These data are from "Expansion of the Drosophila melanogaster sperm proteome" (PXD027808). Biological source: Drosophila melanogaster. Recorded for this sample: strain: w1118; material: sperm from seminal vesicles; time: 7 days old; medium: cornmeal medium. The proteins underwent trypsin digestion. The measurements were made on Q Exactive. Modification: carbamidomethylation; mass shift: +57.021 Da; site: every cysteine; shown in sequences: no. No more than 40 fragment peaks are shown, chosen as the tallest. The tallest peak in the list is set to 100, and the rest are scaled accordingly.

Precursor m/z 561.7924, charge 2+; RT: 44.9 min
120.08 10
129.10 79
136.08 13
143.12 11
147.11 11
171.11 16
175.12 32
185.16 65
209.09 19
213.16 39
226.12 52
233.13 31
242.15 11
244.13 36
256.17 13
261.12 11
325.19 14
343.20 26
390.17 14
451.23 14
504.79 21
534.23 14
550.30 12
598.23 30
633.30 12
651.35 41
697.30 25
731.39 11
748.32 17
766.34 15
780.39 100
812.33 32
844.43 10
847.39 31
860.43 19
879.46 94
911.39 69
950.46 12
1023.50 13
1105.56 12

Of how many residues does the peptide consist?
Length: 9 residues.

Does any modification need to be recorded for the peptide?
The answer is no.

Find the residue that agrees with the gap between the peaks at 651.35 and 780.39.
Peak-to-peak difference 129.04; matches glutamate (E), residue mass 129.04.

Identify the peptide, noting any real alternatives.
1. DKVETVFER (prob. 0.99)

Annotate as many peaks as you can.
120.08 -> F immonium; 175.12 -> y1; 226.12 -> b2-H2O; 244.13 -> b2; 325.19 -> b3-H2O; 343.20 -> b3; 451.23 -> y3; 550.30 -> y4; 651.35 -> y5; 780.39 -> y6; 879.46 -> y7
Likely co-fragmented peptide: LVVDVGSM[+15.9949]CK, 2+, precursor 562.28. Ions: 147.11 -> y1; 213.16 -> b2; 598.23 -> y5; 697.30 -> y6; 812.33 -> y7; 911.39 -> y8